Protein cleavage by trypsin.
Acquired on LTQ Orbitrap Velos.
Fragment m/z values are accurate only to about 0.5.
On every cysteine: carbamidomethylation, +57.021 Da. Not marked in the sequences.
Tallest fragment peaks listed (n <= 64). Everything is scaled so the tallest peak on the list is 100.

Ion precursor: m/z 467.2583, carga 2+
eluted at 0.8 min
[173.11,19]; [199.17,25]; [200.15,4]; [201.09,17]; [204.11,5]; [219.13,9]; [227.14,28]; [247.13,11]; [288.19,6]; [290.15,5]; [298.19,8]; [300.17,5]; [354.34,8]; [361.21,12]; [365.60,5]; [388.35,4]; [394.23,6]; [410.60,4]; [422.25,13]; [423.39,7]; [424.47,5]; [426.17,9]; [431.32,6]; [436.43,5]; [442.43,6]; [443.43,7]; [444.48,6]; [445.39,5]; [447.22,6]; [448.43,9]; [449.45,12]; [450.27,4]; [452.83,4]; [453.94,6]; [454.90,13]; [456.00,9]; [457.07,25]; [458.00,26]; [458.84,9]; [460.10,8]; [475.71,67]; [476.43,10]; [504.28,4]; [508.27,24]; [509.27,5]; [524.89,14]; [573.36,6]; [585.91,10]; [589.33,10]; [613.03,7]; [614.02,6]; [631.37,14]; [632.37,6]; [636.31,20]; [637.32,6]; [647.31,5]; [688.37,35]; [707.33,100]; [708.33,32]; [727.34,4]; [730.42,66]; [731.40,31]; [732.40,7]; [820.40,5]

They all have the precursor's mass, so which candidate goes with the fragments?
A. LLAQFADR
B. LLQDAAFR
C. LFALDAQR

A - LLAQFADR. Per candidate, the matched b and y ions number 12 for A, 6 for B and 4 for C.

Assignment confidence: very high, 99%
Peak identities:
mz,ion
290.15,y2
361.21,y3
508.27,y4
636.31,y5
707.33,y6
354.34,y6++
820.40,y7
227.14,b2
298.19,b3
426.17,b4
573.36,b5
199.17,a2
509.27,y4 isotope
637.32,y5 isotope
708.33,y6 isotope